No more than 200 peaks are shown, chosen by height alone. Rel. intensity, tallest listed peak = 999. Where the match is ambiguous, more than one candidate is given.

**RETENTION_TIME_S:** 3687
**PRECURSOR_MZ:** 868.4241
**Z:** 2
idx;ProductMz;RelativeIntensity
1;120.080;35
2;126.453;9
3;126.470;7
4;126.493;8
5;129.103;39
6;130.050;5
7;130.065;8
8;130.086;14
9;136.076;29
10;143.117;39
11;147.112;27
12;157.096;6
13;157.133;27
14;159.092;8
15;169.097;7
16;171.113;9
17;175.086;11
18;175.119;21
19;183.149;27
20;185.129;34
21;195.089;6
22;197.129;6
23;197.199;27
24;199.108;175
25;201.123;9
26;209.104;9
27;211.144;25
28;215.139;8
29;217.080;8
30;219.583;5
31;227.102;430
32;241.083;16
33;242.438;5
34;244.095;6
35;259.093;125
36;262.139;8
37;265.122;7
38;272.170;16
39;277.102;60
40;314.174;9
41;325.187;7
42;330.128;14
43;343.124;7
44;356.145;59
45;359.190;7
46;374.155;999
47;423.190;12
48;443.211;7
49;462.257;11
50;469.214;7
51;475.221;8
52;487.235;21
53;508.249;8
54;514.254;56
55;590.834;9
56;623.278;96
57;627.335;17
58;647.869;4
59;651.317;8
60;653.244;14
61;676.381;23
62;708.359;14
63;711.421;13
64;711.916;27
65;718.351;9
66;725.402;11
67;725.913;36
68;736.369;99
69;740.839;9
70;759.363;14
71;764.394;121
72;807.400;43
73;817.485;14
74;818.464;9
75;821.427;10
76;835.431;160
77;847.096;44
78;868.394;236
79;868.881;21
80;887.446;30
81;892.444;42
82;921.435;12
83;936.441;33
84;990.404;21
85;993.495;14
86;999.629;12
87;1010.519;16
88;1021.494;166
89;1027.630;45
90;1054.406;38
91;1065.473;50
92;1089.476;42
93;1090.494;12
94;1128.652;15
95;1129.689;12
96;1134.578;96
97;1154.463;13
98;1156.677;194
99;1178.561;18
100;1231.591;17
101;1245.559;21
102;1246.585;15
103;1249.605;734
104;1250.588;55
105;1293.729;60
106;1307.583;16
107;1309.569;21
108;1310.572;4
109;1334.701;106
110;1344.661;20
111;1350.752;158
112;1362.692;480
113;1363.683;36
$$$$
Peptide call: AIQ(deam)EAIHAGEIDIPEE
Chance of being right: 0.95
Mods: deamidation on Q3; Formula: C75H118N18O29; Calculated monoisotopic mass: 1734.8312 Da; Precursor mass error: +1.4 ppm; Matched intensity: 65%; Bonds covered: 13 of 15; Protein match: 60S ribosomal protein L12 (SMACR_04007, A0A8S8ZKE5)
Fragment assignments:
m/z 374.16: y3
m/z 1249.61: b12
m/z 1362.69: b13
m/z 227.10: int(PE)
m/z 199.11: int(PE-CO)
m/z 1021.49: b10
m/z 835.43: b8
m/z 259.09: y2-H2O
m/z 764.39: b7
m/z 1334.70: a13
m/z 1134.58: b11
m/z 277.10: y2
m/z 356.15: y3-H2O
m/z 514.25: b5
m/z 892.44: b9
m/z 1363.68: b13 M+1
m/z 185.13: b2
m/z 157.13: a2
m/z 183.15: int(IP-CO)
m/z 211.14: int(IP)
m/z 487.24: y4
m/z 1231.59: b12-H2O
m/z 627.34: b6
m/z 330.13: int(Q(deam)EA)
m/z 993.50: a10
m/z 209.10: int(HA)
m/z 314.17: b3
m/z 443.21: b4
m/z 130.05: y1-H2O

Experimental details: Taxonomy: Sordaria macrospora. The sample: strain: R19027 (wild type); genotype: wild type; genome: PRJNA391581; material: mycelium; time: 7 days; medium: BMM liquid medium; method: trypsin digestion, pH 8. Protein cleavage by trypsin.